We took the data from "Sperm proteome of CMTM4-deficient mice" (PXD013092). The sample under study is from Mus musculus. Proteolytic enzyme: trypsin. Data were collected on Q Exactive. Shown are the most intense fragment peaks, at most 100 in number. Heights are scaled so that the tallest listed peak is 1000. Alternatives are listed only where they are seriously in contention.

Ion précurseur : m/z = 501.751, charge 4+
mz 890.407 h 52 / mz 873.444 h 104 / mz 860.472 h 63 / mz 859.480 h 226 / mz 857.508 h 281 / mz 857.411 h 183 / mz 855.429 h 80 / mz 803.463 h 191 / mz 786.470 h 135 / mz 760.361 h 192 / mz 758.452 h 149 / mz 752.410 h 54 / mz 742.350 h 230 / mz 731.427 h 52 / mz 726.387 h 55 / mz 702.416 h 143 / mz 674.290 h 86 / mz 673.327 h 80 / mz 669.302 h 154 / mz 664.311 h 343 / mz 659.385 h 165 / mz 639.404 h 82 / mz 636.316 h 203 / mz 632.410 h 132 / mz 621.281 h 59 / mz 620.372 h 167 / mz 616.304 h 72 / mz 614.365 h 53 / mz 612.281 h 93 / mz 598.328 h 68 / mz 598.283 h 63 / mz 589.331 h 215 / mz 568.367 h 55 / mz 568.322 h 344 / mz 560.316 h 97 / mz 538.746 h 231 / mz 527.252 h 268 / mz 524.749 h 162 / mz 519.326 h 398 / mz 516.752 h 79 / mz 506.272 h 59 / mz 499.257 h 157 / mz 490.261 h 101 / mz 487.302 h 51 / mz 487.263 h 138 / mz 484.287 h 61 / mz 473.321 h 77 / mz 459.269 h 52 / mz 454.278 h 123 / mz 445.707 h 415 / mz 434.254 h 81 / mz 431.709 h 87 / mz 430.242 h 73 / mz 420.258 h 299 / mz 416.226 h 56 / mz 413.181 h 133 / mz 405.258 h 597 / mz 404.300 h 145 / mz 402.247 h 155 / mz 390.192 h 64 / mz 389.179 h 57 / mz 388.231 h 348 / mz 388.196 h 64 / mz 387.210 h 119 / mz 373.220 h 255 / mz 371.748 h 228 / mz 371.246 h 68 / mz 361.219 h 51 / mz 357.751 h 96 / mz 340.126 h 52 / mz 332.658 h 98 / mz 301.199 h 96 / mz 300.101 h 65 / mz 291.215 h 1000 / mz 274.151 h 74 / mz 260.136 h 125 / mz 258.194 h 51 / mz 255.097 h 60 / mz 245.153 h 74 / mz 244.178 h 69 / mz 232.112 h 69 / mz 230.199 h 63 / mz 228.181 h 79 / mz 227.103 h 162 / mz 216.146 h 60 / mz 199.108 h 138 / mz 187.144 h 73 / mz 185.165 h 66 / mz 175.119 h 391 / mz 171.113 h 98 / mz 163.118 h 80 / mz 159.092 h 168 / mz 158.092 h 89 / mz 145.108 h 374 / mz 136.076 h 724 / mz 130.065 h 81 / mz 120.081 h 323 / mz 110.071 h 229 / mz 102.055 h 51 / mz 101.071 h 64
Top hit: [iTRAQ4plex]-MNHHPEWFNVYNK[iTRAQ4plex]
Match confidence: 99%
Not ruled out: none
Mods: an iTRAQ 4-plex tag on the N-terminus and an iTRAQ 4-plex tag on K13; Formula: C87[13C]6H130N24[15N]2O22S; Backbone bonds with an ion: 10 of 12; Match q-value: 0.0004; Source protein: Pterin-4-alpha-carbinolamine dehydratase 2 (Pcbd2, Q9CZL5); Residues: 93-105; Protein's organism: Mus musculus; Precursor neutral mass: 2002.975 Da
Annotation:
102.055: imm. E
110.071: imm. H
120.081: imm. F
136.076: imm. Y
145.108: intact tag
159.092: imm. W
291.215: y1
332.658: b4(2+)
388.231: y2-NH3
390.192: b2
405.258: y2
413.181: internal-PEW
445.707: b6(2+)
499.257: a3
527.252: b3
538.746: b7(2+)
568.322: y3
612.281: b8(2+)
636.316: a4
664.311: b4
669.302: b9(2+)
674.290: internal-PEWFN
890.407: b6